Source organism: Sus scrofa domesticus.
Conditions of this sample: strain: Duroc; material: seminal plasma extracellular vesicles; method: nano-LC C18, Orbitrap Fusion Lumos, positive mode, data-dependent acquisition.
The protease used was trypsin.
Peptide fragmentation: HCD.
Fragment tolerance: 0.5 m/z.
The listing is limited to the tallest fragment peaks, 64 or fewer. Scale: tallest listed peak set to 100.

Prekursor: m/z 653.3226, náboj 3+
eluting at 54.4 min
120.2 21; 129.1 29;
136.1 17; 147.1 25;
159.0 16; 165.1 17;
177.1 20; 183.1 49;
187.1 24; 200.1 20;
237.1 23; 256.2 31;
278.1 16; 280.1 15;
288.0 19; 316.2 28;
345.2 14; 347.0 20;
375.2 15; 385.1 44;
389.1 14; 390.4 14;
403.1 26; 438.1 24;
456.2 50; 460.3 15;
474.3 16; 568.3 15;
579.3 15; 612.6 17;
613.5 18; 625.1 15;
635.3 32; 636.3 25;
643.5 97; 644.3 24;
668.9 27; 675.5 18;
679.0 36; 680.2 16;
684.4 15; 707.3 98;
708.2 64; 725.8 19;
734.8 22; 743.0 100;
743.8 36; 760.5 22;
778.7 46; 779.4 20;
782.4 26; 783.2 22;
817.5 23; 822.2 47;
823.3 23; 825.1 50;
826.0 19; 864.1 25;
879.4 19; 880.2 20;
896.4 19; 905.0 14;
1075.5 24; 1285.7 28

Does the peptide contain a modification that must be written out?
Yes; acetylation on the N-terminus, carbamidomethylation on C14 and carbamidomethylation on C15.

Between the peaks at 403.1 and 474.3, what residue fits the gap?
Taking the difference yields 71.2, in agreement with alanine (A), residue mass 71.0.

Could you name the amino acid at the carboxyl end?
Lysine (K)

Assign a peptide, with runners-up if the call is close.
* (ac)-SADSAAGAPLPRLC(cam)C(cam)LEK [firm, 99%]

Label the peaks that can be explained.
129.1 → y1-18
147.1 → y1
183.1 → b2-18
288.0 → a3
316.2 → b3
385.1 → b4-18
403.1 → b4
456.2 → b5-18
474.3 → b5
643.5 → y10^2+
679.0 → y11^2+
707.3 → y12^2+
743.0 → y13^2+
778.7 → y14^2+
822.2 → y6 or y15^2+
879.4 → y16^2+
1075.5 → y8
1285.7 → y10

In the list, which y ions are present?
y1, y8, y10, y11, y12, y13, y14 and y16.

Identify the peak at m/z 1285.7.
Assignment for m/z 1285.7: y10, i.e. the last 10 residues (PLPRLCCLEK), charge 1+.

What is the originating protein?
Na(+)/H(+) exchange regulatory cofactor NHE-RF1 (A0A480M1R3), residues 72 to 89 (other genes whose proteins hold it: 17).

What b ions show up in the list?
b3, b4 and b5.